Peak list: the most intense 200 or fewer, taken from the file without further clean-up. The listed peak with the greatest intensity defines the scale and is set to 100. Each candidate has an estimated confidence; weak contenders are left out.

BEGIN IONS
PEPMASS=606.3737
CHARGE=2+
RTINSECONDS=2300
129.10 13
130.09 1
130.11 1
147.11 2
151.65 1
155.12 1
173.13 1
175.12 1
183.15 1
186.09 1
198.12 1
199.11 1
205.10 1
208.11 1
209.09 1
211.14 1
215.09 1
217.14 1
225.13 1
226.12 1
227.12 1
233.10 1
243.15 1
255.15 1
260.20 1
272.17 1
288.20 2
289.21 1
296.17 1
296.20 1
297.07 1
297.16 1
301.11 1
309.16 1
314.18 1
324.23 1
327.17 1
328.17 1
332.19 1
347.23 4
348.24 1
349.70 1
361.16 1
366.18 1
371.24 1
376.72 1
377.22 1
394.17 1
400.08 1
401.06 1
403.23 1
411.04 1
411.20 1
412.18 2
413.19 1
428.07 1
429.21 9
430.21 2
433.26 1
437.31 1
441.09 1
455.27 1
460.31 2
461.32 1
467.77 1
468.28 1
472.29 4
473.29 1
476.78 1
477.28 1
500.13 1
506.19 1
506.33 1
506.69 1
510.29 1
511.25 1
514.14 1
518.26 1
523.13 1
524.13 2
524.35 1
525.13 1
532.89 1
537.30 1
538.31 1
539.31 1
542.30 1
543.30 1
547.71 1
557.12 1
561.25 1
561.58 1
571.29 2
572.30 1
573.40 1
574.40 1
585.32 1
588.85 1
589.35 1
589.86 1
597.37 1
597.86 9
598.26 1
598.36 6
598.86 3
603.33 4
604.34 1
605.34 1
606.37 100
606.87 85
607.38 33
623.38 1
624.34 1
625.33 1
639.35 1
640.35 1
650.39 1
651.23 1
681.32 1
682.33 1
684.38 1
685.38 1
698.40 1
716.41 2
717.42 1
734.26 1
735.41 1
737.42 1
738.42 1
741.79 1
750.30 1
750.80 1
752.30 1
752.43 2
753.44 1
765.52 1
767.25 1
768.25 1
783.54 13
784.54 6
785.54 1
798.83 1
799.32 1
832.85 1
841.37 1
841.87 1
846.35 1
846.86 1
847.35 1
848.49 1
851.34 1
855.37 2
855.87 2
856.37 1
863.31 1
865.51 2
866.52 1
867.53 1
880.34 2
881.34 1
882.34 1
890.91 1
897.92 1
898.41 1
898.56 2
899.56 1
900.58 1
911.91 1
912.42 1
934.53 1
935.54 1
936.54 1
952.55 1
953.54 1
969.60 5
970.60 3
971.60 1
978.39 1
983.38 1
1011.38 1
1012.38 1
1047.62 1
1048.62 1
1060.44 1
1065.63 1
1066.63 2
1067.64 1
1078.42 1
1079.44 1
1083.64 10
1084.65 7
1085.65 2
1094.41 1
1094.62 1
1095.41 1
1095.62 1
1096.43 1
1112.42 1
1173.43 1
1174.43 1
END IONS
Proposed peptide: KNADPILISLK [99%]
Modifications: none; Monoisotopic mass: 1210.7285 Da; Precursor mass error: +3.6 ppm; Matched intensity: 84%; Precursor neutral mass: 1210.733 Da; Residues whose order the peaks leave open: P5-I6
Peak assignments:
y1-H2O+: 129.10
y1-NH3+: 130.09
y1-H2O+ isotope: 130.11
y1+: 147.11
int(PI-CO): 183.15
int(NA): 186.09
int(PI): 211.14
b2-H2O+: 225.13
b2-NH3+: 226.12
b2-NH3+ isotope: 227.12
b2+: 243.15
y2+: 260.20
b3-H2O+: 296.17
b3-NH3+: 297.16
int(NAD): 301.11
b3+: 314.18
int(PIL): 324.23
y3+: 347.23
y3+ isotope: 348.24
b7++: 376.72
b7++ isotope: 377.22
b4-H2O+: 411.20
b4-NH3+: 412.18
b4-NH3+ isotope: 413.19
b4+: 429.21
b4+ isotope: 430.21
b8++: 433.26
int(PILI): 437.31
y4+: 460.31
y4+ isotope: 461.32
b9-H2O++: 467.77
b9-H2O++ isotope: 468.28
b9++: 476.78
b9++ isotope: 477.28
int(PILIS): 524.35
y5+: 573.40
y5+ isotope: 574.40
p-H2O++: 597.37
p-NH3++: 597.86
p-NH3++ isotope: 598.36
p-NH3++ 2nd isotope: 598.86
p++: 606.37
p++ isotope: 606.87
p++ 2nd isotope: 607.38
b6+: 639.35
b6+ isotope: 640.35
b7-NH3+: 735.41
b7+: 752.43
b7+ isotope: 753.44
y7-H2O+: 765.52
y7+: 783.54
y7+ isotope: 784.54
y7+ 2nd isotope: 785.54
b8-NH3+: 848.49
b8+: 865.51
b8+ isotope: 866.52
b8+ 2nd isotope: 867.53
y8+: 898.56
y8+ isotope: 899.56
b9-H2O+: 934.53
b9-H2O+ isotope: 935.54
b9-H2O+ 2nd isotope: 936.54
b9+: 952.55
y9+: 969.60
y9+ isotope: 970.60
b10-H2O+: 1047.62
b10-H2O+ isotope: 1048.62
b10+: 1065.63
y10-NH3+: 1066.63
y10+: 1083.64
y10+ isotope: 1084.65
y10+ 2nd isotope: 1085.65

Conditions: Sample source (organism): Homo sapiens. How were the ions fragmented? By HCD.